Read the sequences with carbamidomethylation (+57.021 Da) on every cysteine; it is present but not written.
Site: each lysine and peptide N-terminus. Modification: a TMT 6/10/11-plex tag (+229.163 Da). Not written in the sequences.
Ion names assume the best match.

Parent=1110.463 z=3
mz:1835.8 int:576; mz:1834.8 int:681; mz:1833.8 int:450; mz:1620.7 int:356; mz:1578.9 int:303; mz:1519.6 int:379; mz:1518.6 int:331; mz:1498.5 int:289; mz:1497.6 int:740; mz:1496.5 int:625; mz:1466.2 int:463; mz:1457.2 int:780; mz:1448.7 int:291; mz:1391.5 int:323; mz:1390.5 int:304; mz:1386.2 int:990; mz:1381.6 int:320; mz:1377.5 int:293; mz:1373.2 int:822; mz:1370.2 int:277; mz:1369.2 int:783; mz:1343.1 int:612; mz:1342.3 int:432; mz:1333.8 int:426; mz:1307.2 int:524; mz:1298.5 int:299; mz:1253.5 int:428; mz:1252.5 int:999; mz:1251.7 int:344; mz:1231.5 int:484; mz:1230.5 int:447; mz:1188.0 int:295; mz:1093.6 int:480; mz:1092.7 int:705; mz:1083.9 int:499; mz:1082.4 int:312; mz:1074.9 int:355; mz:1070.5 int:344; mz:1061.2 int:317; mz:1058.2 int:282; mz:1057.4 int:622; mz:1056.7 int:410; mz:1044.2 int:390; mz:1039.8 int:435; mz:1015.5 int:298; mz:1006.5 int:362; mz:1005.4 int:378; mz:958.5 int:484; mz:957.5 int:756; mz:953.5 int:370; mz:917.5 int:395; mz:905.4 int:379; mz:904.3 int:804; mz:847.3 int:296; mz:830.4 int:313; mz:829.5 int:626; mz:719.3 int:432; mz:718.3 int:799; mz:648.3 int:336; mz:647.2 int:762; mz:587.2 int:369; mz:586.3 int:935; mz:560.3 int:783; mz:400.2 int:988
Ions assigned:
ion	m/z
y11	1252.5
y3	400.2
b3	586.3
y8	904.3
y6	718.3
y4	560.3
y5	647.2
b6	957.5
b5	829.5
y13	1496.5
b6 iso1	958.5
b14	1833.8
b9	1230.5
b16++	1039.8
y6 iso1	719.3
b22++	1342.3
y11 iso1	1253.5
b14++	917.5
y8 iso1	905.4
b11 iso1	1519.6
y9	1005.4
b3 iso1	587.2
y5 iso1	648.3
b11	1518.6
b10 iso1	1391.5
y12	1381.6
b5 iso1	830.4
b10	1390.5
y7	847.3
Proposed peptide: CPVGWQGDTCQTDVDECSTGEASCPQR
Probability: 0.99
PTMs: only the fixed ones
Share of listed intensity explained: 48%
Backbone bonds with an ion: 16 of 26
Organism: Mus musculus
Neutral mass: 3328.367 Da
Order not shown by the fragments: C1-V3, G4-W5, G7-T9, T12-V14, C17-S18, P25-R27

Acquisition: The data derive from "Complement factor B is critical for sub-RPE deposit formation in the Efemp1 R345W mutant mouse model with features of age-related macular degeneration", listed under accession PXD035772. The sample derives from Mus musculus. Enzyme: trypsin. The instrument in this experiment was Orbitrap Fusion Lumos; ions were fragmented by CID. Fragment masses are of low resolution, good to about 0.5 m/z.